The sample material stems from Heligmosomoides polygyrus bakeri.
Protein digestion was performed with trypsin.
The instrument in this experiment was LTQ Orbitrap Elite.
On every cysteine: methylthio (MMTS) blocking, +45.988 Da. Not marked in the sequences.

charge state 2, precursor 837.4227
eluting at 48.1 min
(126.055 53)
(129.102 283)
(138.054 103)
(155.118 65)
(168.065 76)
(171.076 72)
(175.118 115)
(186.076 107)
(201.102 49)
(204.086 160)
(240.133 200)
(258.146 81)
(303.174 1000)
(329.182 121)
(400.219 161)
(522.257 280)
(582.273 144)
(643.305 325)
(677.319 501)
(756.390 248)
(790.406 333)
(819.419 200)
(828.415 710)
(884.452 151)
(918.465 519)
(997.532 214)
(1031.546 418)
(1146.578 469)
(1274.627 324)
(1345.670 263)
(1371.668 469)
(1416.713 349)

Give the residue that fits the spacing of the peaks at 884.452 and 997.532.
The difference is 113.080, which corresponds to leucine or isoleucine (L/I), residue mass 113.084.

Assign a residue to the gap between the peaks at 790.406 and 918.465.
The two peaks differ by 128.059; this matches glutamine (Q), residue mass 128.059.

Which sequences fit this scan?
KEAAQDIQLGTTDQR, probability 0.99

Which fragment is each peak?
175.118 = y1 +R; 303.174 = y2 +Q; 677.319 = y6; 790.406 = y7 +L; 918.465 = y8 +Q; 1031.546 = y9 +I; 1146.578 = y10 +D; 1274.627 = y11 +Q; 1345.670 = y12 +A; 1416.713 = y13 +A; 258.146 = b2 +KE; 329.182 = b3 +A; 400.219 = b4 +A; 643.305 = b6 +QD; 756.390 = b7 +I; 884.452 = b8 +Q; 997.532 = b9 +L; 1371.668 = b13; 240.133 = b2-H2O; 828.415 = p-H2O 2+

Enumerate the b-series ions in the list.
b2, b3, b4, b6, b7, b8, b9 and b13.

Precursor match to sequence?
Computed m/z 837.4263, giving -4.3 ppm error.

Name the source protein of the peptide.
DNA-directed RNA polymerase (HPBE_LOCUS15579, A0A183G2N6), residues 50 to 64.